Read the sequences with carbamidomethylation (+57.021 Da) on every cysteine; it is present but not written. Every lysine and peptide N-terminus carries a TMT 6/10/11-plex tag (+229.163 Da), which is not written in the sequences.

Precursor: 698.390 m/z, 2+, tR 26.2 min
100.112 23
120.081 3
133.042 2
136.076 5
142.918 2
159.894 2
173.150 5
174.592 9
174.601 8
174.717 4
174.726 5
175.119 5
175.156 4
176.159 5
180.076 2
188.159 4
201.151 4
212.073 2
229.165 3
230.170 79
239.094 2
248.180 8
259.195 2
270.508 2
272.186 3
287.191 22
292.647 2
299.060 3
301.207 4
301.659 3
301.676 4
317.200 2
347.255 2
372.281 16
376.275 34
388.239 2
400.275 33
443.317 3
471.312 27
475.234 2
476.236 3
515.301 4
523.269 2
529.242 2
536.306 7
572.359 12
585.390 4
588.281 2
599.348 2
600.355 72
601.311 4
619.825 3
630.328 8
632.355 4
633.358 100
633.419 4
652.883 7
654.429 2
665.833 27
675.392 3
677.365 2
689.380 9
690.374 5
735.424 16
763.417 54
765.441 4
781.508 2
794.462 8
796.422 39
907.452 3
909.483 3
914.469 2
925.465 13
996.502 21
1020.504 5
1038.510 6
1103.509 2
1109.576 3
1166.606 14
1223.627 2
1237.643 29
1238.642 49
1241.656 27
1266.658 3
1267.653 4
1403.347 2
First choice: GLAEYPCK
Assignment confidence: 99%
Not ruled out: none found
PTMs: only the fixed ones; Molecular formula: C57[13C]8H104N12[15N]2O17S; Theoretical neutral mass: 1394.7634 Da; Intensity explained: 60%; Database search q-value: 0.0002; Observed mass: 1394.765 Da; Stretches of unproven order: none
Explained peaks: 376.275 y1; 536.306 y2; 633.358 y3; 796.422 y4; 925.465 y5; 996.502 y6; 1109.576 y7; 287.191 b1; 400.275 b2; 471.312 b3; 600.355 b4; 763.417 b5; 1020.504 b7; 907.452 y5-H2O; 259.195 a1; 372.281 a2; 443.317 a3; 572.359 a4; 735.424 a5; 689.380 precursor-H2O(2+); 133.042 immonium C(cam); 136.076 immonium Y; 230.170 intact tag

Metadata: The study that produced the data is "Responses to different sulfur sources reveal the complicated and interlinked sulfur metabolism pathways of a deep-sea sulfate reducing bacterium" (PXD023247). Species of origin: Oceanidesulfovibrio marinus. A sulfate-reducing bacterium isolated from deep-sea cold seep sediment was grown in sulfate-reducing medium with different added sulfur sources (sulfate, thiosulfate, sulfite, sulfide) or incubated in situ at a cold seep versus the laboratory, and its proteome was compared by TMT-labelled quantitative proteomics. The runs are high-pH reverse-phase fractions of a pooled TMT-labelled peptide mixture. Cells lysed by sonication in 8 M urea; reduced, alkylated, trypsin digested; TMT labelled, pooled; high-pH reverse-phase fractionation; nanoLC-MS/MS on Q Exactive Plus, NSI positive mode, data-dependent acquisition. The sample: run type: fraction series; strain: CS1; material: cells. Proteins were digested with trypsin. MS/MS on Q Exactive Plus, fragmentation by HCD.